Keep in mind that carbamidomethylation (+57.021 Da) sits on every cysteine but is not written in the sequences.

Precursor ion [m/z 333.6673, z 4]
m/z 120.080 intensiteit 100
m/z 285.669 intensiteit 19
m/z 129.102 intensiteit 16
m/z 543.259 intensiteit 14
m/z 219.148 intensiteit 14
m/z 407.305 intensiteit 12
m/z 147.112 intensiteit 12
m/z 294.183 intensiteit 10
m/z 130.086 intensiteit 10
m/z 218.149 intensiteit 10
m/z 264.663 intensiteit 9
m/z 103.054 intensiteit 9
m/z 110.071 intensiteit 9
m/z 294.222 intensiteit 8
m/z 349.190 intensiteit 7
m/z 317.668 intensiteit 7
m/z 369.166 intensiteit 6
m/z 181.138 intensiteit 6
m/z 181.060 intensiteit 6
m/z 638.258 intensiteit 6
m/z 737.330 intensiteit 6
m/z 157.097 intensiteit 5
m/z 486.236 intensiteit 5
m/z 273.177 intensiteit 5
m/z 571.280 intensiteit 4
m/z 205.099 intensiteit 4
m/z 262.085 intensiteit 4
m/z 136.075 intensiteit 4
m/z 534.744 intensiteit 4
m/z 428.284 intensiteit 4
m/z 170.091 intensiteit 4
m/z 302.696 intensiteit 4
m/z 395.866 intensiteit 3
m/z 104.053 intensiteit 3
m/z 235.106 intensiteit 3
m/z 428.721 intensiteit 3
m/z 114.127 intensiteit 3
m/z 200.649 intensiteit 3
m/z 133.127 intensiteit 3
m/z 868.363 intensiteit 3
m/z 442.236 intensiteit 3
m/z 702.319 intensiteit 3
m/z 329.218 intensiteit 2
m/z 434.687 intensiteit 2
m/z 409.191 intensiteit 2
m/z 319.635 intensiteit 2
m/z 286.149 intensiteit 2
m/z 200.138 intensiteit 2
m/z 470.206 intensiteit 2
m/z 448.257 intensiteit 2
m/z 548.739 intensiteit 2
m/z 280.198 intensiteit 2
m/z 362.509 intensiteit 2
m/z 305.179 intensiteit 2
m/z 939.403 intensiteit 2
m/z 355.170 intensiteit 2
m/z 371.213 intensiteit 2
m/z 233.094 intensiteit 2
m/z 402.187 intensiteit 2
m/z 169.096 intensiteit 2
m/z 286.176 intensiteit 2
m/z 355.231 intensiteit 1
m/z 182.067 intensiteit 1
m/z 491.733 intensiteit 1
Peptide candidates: {"FVNDDRHVMAK": "firm, 99%"}
Elemental formula: C57H90N18O17S; Calculated mass: 1330.6452 Da; Precursor mass error: -3.8 ppm; Protein: Interleukin enhancer-binding factor 3 (ILF3, Q12906); Protein positions: 7-17; Organism: Homo sapiens; Observed mass: 1330.640 Da; Residues whose order the peaks leave open: F1-V2, R6-H7
Peak labels: 104.053 = immonium M | 110.071 = immonium H | 120.080 = immonium F | 129.102 = y1-H2O | 130.086 = y1-NH3 | 147.112 = y1 | 200.138 = y2-H2O | 218.149 = y2 | 219.148 = a2 | 286.149 = y7^3 | 349.190 = y3 | 362.509 = y9^3 | 371.213 = y6^2 | 409.191 = internal-DRH | 428.721 = y7^2 | 448.257 = y4 | 486.236 = y8^2 | 534.744 = y9-NH3^2 | 543.259 = y9^2

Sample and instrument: Source organism: Homo sapiens. Recorded for this sample: extract: whole proteome; method: triplex SILAC (light/medium/heavy), basic reversed-phase fractionation, Q Exactive; silac mix: light lenalidomide 1 uM, medium lenalidomide 10 uM, heavy DMSO; fraction: 21. For these spectra the fragmentation method was HCD.